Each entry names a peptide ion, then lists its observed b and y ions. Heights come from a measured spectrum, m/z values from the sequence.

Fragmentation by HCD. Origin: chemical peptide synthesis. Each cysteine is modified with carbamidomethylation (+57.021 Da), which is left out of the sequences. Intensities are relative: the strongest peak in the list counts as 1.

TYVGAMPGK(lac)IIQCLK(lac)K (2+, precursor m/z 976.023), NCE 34
147.113, 0.24 (y1)
265.118, 1.00 (b2)
347.229, 0.38 (y2)
364.187, 0.11 (b3)
421.208, 0.19 (b4)
460.313, 0.18 (y3)
492.245, 0.36 (b5)
1231.708, 0.12 (y9)
1587.860, 0.07 (y13)

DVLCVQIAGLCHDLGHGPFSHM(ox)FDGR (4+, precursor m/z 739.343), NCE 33
175.119, 0.13 (y1)
215.103, 1.00 (b2)
232.140, 0.79 (y2)
328.187, 0.26 (b3)
347.167, 0.03 (y3)
494.236, 0.08 (y4)
506.719, 0.02 (y8++)
555.245, 0.09 (y9++)
575.923, 0.06 (y15+++)
583.756, 0.22 (y10++)
641.271, 0.06 (y5)
652.285, 0.07 (y11++)
680.796, 0.05 (y12++)
737.338, 0.08 (y13++)
778.330, 0.10 (y6)
794.852, 0.06 (y14++)
863.381, 0.17 (y15++)
865.362, 0.09 (y7)
927.417, 0.03 (b25+++)
1028.449, 0.06 (y18++)
1109.483, 0.09 (y9)
1166.505, 0.20 (y10)
1303.564, 0.05 (y11)
1360.585, 0.08 (y12)
1366.661, 0.04 (b12)
1473.669, 0.05 (y13)

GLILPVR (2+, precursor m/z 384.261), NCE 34
171.113, 0.19 (b2)
175.119, 0.56 (y1)
274.187, 0.05 (y2)
284.197, 0.09 (b3)
371.240, 1.00 (y3)
484.324, 0.76 (y4)
597.408, 0.59 (y5)

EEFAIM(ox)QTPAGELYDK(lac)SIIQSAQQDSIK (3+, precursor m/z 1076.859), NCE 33
147.113, 0.57 (y1)
259.092, 0.31 (b2)
260.197, 0.18 (y2)
347.229, 0.20 (y3)
477.198, 0.22 (b4)
718.373, 0.24 (y6)
789.410, 0.48 (y7)
876.442, 0.89 (y8)
966.424, 0.23 (b8)
1004.501, 0.49 (y9)
1117.585, 1.00 (y10)
1317.701, 0.41 (y12)

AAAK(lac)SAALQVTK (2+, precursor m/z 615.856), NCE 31
143.081, 0.38 (b2)
147.113, 0.12 (y1)
214.119, 0.14 (b3)
248.160, 0.10 (y2)
347.229, 0.07 (y3)
414.235, 0.07 (b4)
475.287, 0.08 (y4)
501.267, 0.05 (b5)
509.301, 0.05 (y9++)
544.819, 0.03 (y10++)
572.304, 0.06 (b6)
580.338, 0.05 (y11++)
588.372, 0.07 (y5)
643.341, 0.02 (b7)
659.409, 0.15 (y6)
730.446, 0.28 (y7)
756.425, 0.01 (b8)
817.478, 1.00 (y8)
884.484, 0.01 (b9)
1017.594, 0.16 (y9)
1084.600, 0.01 (b11)
1088.631, 0.10 (y10)

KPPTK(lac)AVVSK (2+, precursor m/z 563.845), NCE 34
147.113, 0.12 (y1)
226.155, 0.14 (b2)
234.145, 0.34 (y2)
312.689, 0.01 (b5++)
333.213, 0.07 (y3)
348.208, 0.04 (b6++)
397.742, 0.01 (b7++)
432.282, 0.03 (y4)
451.271, 0.15 (y8++)
490.792, 0.04 (b9++)
499.798, 1.00 (y9++)
503.319, 0.05 (y5)
624.372, 0.03 (b5)
695.409, 0.07 (b6)
703.435, 0.03 (y6)
794.477, 0.16 (b7)
804.483, 0.06 (y7)
893.545, 0.13 (b8)
901.535, 0.62 (y8)
980.578, 0.07 (b9)
998.588, 0.34 (y9)

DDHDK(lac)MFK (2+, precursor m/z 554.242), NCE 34
147.113, 0.68 (y1)
231.061, 0.04 (b2)
294.181, 0.47 (y2)
342.135, 0.08 (b5++)
368.120, 0.23 (b3)
425.222, 0.16 (y3)
439.215, 0.68 (y6++)
483.147, 0.37 (b4)
496.729, 0.23 (y7++)
625.338, 0.22 (y4)
683.263, 1.00 (b5)
740.365, 0.50 (y5)
814.304, 0.53 (b6)
877.424, 0.12 (y6)
961.372, 0.09 (b7)

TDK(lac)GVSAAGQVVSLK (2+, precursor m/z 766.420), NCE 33
147.113, 0.18 (y1)
217.082, 0.05 (b2)
260.197, 0.07 (y2)
347.229, 0.29 (y3)
417.198, 0.33 (b3)
446.297, 0.26 (y4)
474.219, 0.28 (b4)
545.366, 0.11 (y5)
573.288, 0.10 (b5)
658.383, 0.02 (y13++)
673.424, 0.04 (y6)
730.446, 0.23 (y7)
801.483, 0.30 (y8)
872.520, 0.27 (y9)
959.552, 1.00 (y10)
987.474, 0.02 (b10)
1058.620, 0.18 (y11)
1115.642, 0.50 (y12)
1315.758, 0.05 (y13)

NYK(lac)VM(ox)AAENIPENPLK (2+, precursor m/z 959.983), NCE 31
147.113, 0.37 (y1)
260.197, 0.03 (y2)
278.114, 0.17 (b2)
357.250, 0.32 (y3)
471.293, 0.18 (y4)
478.230, 0.94 (b3)
527.282, 0.02 (y9++)
577.298, 0.15 (b4)
600.335, 0.04 (y5)
660.319, 0.02 (b11++)
697.388, 1.00 (y6)
724.333, 0.01 (b5)
810.472, 0.03 (y7)
830.388, 0.01 (b14++)
866.408, 0.03 (b7)
924.515, 0.17 (y8)
995.450, 0.02 (b8)
1124.595, 0.19 (y10)
1195.632, 0.17 (y11)
1342.667, 0.24 (y12)

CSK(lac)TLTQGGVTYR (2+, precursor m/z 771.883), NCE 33
175.119, 0.23 (y1)
338.182, 0.08 (y2)
439.230, 0.15 (y3)
538.298, 0.03 (y4)
595.320, 0.07 (y5)
652.341, 0.43 (y6)
780.400, 0.43 (y7)
881.448, 1.00 (y8)
994.532, 0.71 (y9)
1095.579, 0.90 (y10)
1295.695, 0.19 (y11)
1382.727, 0.05 (y12)

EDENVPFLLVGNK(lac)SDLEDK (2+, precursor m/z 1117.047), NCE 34
147.113, 0.08 (y1)
245.077, 0.22 (b2)
262.140, 0.11 (y2)
374.119, 0.21 (b3)
488.162, 0.29 (b4)
504.266, 0.16 (y4)
587.231, 0.27 (b5)
619.293, 0.10 (y5)
706.325, 0.23 (y6)
906.441, 0.23 (y7)
1020.484, 0.17 (y8)
1077.506, 0.93 (y9)
1176.574, 0.57 (y10)
1289.658, 0.42 (y11)
1402.742, 0.09 (y12)
1646.864, 1.00 (y14)